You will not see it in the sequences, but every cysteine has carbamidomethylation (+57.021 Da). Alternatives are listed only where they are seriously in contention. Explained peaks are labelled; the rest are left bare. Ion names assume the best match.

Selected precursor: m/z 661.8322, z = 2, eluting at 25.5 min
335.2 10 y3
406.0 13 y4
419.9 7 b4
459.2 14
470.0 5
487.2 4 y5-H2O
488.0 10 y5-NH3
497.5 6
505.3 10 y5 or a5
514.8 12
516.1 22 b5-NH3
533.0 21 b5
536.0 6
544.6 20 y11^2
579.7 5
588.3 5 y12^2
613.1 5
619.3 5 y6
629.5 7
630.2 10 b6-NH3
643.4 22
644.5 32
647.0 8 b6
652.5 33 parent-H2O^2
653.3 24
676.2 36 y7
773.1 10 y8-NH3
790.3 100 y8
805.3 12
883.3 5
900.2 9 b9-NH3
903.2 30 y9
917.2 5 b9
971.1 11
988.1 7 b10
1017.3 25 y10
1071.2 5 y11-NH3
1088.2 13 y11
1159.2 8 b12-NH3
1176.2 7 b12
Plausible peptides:
- FSANLNGNVAGMK, very high, 99%
Monoisotopic mass: 1321.6449 Da; Explained intensity: 72%; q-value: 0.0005; Protein's organism: Trichococcus patagoniensis

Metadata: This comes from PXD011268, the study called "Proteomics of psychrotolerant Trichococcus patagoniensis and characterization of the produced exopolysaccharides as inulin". The specimen is from Trichococcus patagoniensis. Conditions of this sample: strain: DSM 18806T; material: cells; treatment: growth at 30 °C; extract: French press lysate, in-gel tryptic digest; fraction: gel slice b. Cleavage enzyme: trypsin. Instrument: LTQ Orbitrap, CID. Fragment masses are of low resolution, good to about 0.5 m/z.